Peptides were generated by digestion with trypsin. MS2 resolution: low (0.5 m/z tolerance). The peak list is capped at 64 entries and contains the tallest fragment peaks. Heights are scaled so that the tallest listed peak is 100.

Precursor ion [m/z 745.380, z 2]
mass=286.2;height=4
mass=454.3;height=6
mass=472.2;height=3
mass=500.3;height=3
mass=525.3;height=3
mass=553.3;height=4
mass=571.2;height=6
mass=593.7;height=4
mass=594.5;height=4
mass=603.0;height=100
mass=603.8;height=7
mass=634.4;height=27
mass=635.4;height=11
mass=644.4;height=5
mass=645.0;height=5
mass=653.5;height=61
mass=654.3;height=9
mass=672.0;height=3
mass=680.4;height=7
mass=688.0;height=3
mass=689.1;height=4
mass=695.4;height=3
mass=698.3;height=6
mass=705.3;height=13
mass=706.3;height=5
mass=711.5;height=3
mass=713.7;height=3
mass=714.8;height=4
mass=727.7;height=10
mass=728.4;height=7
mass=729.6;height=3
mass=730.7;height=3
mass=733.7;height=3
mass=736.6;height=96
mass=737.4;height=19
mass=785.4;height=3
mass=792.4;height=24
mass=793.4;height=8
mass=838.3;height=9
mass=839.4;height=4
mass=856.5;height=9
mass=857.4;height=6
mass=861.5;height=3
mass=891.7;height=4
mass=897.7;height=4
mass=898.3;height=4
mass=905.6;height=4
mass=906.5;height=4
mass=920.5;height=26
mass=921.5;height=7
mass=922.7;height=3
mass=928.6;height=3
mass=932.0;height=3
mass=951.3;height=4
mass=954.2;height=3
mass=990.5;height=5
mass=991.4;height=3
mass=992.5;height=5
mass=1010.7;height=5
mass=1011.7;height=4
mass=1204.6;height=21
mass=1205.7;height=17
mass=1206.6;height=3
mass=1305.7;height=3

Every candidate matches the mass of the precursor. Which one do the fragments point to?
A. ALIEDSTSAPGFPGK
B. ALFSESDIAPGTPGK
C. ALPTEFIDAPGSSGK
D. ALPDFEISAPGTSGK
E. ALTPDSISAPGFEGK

Answer: E (ALTPDSISAPGFEGK).

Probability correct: 0.99
Peaks accounted for: y6 (634.4) | y7 (705.3) | y8 (792.4) | y9 (905.6) | y12 (1204.6) | y12++ (603.0) | y13 (1305.7) | y13++ (653.5) | b3 (286.2) | b7 (698.3) | b8 (785.4) | b9 (856.5) | b7-H2O (680.4) | parent-H2O++ (736.6) | y6 iso1 (635.4) | y7 iso1 (706.3) | y8 iso1 (793.4) | b9 iso1 (857.4) | y12 iso1 (1205.7)